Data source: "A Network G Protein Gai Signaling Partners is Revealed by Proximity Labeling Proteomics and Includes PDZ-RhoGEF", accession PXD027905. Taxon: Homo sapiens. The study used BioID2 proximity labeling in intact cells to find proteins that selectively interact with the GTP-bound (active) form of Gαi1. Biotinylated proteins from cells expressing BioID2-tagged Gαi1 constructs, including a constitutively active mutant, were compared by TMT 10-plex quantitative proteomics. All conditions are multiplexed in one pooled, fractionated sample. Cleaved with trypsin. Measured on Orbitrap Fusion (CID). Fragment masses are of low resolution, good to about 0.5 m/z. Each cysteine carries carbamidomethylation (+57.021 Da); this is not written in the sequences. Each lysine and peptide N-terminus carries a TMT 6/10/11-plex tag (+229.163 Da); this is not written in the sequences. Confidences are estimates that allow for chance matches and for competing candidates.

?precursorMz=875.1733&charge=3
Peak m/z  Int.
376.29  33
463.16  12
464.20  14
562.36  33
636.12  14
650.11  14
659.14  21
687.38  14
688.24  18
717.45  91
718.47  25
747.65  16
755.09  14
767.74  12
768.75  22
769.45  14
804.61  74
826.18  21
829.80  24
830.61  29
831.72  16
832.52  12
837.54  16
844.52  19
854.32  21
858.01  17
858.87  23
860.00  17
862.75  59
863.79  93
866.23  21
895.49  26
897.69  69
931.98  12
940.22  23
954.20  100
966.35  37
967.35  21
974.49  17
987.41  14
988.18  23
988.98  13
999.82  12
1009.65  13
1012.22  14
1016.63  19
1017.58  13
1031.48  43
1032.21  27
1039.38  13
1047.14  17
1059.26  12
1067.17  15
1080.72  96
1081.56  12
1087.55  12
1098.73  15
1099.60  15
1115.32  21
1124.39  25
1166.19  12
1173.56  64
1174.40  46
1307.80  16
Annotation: y1+ (376.29) | y4+ (717.45) | y5+ (830.61) | y6+ (1016.63) | y7+ (1087.55) | y9+ (1307.80) | y11++ (747.65) | y13++ (862.75) | b8++ (659.14) | b9++ (687.38) | b11++ (804.61) | b12++ (897.69) | b13++ (954.20) | b15++ (1059.26) | b8-H2O++ (650.11) | y4+ M+1 (718.47) | y5+ M+1 (831.72) | y6+ M+1 (1017.58)
Hits:
1. KEALETSVGYAWLPLMK (confident, 98%)
Mods: only the fixed ones
Calculated monoisotopic mass: 2622.5064 Da
Precursor mass error: -3.2 ppm
Share of listed intensity explained: 37%
Protein: Dedicator of cytokinesis protein 10 (DOCK10, Q96BY6)
Residues: 780-796
Organism: Homo sapiens
Precursor neutral mass: 2622.498 Da